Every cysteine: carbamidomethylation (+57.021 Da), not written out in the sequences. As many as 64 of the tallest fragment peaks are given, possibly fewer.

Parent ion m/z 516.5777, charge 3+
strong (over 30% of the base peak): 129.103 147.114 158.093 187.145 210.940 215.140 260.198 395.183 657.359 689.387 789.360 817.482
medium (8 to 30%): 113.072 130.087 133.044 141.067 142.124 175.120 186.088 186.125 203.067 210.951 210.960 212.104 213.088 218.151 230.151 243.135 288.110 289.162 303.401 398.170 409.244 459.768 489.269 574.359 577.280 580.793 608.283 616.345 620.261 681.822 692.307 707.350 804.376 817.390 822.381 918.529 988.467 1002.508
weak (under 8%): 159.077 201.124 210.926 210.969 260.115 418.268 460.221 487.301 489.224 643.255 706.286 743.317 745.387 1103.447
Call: NASDSAGKCPANDLK
Estimated confidence: 99%
Chemical formula: C61H102N20O25S; Error: +4.3 ppm; Matched intensity: 37%; Cleavages seen: 8 of 14; Protein match: Probable cytochrome P450 12a5, mitochondrial (Cyp12a5, Q9VE01); Organism: Drosophila melanogaster
Annotated peaks: 129.10 is y1-H2O+, 130.09 is y1-NH3+, 133.04 is imm. C(cam), 147.11 is y1+, 158.09 is a2+, 186.09 is b2+, 260.20 is y2+, 398.17 is int. PAND, 489.27 is y4+, 580.79 is y11++, 657.36 is y6+, 681.82 is y13++, 692.31 is b14-H2O++, 817.39 is y7+, 1002.51 is y9+
Likely also present: ITKDGVTVAK (2+, m/z 516.31): 215.14 is b2+, 218.15 is y2+, 418.27 is y4+, 574.36 is y6+, 689.39 is y7+, 817.48 is y8+, 918.53 is y9+

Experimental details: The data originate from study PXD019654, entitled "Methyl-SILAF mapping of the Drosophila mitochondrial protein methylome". The sample was sourced from Drosophila melanogaster. Peptides were produced with trypsin as the protease. The data were collected using HCD fragmentation.